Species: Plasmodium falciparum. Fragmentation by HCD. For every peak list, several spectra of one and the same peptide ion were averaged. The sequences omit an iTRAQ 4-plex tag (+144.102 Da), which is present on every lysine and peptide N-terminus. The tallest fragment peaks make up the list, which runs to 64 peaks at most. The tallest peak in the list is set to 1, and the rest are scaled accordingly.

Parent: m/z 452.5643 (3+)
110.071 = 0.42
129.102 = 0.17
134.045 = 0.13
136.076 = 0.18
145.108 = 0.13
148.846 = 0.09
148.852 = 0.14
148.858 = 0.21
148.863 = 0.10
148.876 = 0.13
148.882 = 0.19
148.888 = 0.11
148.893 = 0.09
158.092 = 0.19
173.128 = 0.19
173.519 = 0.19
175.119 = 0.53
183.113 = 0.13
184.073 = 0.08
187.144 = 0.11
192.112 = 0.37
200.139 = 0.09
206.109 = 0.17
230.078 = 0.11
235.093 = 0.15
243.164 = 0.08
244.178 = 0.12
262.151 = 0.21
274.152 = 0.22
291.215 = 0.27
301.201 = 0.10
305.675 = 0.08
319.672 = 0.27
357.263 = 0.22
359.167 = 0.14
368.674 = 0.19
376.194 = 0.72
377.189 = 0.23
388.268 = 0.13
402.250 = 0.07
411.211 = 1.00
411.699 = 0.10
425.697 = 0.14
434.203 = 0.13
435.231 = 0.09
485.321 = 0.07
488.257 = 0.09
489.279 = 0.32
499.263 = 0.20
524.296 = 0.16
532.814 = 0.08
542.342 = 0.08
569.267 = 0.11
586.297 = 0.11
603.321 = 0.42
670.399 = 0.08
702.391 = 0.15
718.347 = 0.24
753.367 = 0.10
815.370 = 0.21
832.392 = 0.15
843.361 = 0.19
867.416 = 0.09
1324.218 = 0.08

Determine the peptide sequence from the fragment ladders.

The neutral mass is 1354.671 Da for the 3+ precursor at m/z 452.5643.

Start at 19.018 (water plus a proton) and follow the y series from the C-terminus:
y1 175.119: +156.101 = R
y2 262.151: +87.032 = S
y3 376.194: +114.043 = N
y4 489.279: +113.085 = L/I
y5 603.321: +114.042 = N
y6 718.347: +115.026 = D
y7 832.392: +114.045 = N
From the last y ion to the intact peptide (MH+): 523.29 = unidentified residues

Reading from the N-terminal end, the b series starts at a proton (1.007):
b1 274.152: +273.145 = E with the terminal +144.10
b2 411.211: +137.059 = H
b3 524.296: +113.085 = L/I
b5 753.367: +229.071 = possibly D + N (order not shown)
b6 867.416: +114.049 = N

The assignment is EHINDNINSR, and calculation gives its mass as 1354.671 Da. Caveat: nothing in these steps tells L from I.

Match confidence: 99%
Fragment matches: 411.211: b2; 376.194: y3; 175.119: y1; 110.071: H immonium; 603.321: y5; 489.279: y4; 319.672: b4^2; 718.347: y6; 377.189: b5^2; 274.152: b1; 262.151: y2; 815.370: y7-17; 368.674: b5-17^2; 158.092: y1-17; 206.109: b2^2; 524.296: b3; 832.392: y7; 359.167: y3-17; 425.697: b6-17^2; 145.108: intact tag; 230.078: int ND; 586.297: y5-17; 753.367: b5; 867.416: b6